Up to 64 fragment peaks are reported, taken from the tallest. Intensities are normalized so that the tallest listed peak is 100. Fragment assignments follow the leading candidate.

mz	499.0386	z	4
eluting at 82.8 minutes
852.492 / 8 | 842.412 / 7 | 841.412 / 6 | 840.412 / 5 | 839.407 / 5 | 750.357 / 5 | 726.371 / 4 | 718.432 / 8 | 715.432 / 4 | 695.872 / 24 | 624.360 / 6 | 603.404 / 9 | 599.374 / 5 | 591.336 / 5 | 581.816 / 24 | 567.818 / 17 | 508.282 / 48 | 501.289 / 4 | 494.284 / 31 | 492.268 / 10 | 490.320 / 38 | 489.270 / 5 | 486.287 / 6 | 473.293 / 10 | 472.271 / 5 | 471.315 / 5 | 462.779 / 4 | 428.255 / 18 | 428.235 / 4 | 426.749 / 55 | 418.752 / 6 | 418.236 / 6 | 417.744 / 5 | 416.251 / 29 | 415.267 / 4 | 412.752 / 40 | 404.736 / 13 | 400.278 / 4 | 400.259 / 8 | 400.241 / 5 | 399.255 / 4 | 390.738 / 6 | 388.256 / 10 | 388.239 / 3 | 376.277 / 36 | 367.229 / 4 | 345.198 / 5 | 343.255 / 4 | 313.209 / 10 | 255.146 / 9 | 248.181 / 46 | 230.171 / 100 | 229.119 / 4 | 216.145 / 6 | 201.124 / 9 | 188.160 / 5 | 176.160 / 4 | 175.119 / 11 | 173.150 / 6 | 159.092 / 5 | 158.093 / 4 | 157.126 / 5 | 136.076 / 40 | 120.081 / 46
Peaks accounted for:
120.08 immonium F
136.08 immonium Y
201.12 internal-ID-CO
229.12 internal-ID
230.17 whole tag
345.20 b1
376.28 y1
417.74 b5-H2O++
418.24 b5-NH3++
426.75 b5++
473.29 y2-NH3
489.27 internal-FIDL
490.32 y2
508.28 b6++
581.82 b7++
603.40 y3
695.87 b9++
715.43 b4
718.43 y4
852.49 b5
Peptide: [+229.1629]-DRITHYFIDLNK[+229.1629] [99%]
Mods: a TMT 6/10/11-plex tag on the N-terminus and a TMT 6/10/11-plex tag on K12
Calculated monoisotopic mass: 1992.1198 Da
Precursor error: +2.7 ppm
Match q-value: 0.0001
Protein match: Phytanoyl-CoA hydroxylase-interacting protein-like (Phyhipl, Q8BGT8)
Taxon: Mus musculus
Observed mass: 1992.125 Da
Order not shown by the fragments: R2-T4

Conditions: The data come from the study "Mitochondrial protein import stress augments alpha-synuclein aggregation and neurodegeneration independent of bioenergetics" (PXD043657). Organism: Mus musculus. Sample conditions: material: spinal cord, Triton X-100 insoluble fraction; extract: 0.5% Triton X-100 insoluble fraction. The proteins were cleaved with trypsin. Recorded on Orbitrap Fusion Lumos.